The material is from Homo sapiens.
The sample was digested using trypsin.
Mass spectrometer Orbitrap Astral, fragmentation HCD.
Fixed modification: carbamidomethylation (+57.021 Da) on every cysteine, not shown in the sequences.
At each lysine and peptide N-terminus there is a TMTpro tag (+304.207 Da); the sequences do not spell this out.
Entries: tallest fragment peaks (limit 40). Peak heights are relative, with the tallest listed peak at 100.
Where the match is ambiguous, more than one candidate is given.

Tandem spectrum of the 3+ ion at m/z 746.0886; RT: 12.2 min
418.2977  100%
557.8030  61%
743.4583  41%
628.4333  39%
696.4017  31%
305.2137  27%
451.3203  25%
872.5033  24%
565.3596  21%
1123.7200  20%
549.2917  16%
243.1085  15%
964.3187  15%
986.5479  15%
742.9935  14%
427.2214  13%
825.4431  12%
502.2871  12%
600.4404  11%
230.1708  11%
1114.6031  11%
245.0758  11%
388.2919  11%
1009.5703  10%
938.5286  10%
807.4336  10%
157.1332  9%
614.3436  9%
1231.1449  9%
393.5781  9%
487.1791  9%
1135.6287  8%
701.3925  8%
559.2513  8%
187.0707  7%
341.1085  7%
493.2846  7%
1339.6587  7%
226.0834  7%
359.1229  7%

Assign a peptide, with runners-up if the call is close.
1) LPIDENQLALEMNK (prob. 99%)

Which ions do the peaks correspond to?
mz,ion
243.1085,int NQ
245.0758,int DE
305.2137,intact tag
418.2977,b1
451.3203,y1
487.1791,int DENQ
565.3596,y2
600.4404,a3
628.4333,b3
696.4017,y3
743.4583,b4
807.4336,y4-H2O
825.4431,y4
872.5033,b5
938.5286,y5
986.5479,b6
1009.5703,y6
1114.6031,b7

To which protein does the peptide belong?
Neprilysin (MME, P08473), residues 262 to 275.

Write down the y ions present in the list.
y1, y2, y3, y4, y5 and y6.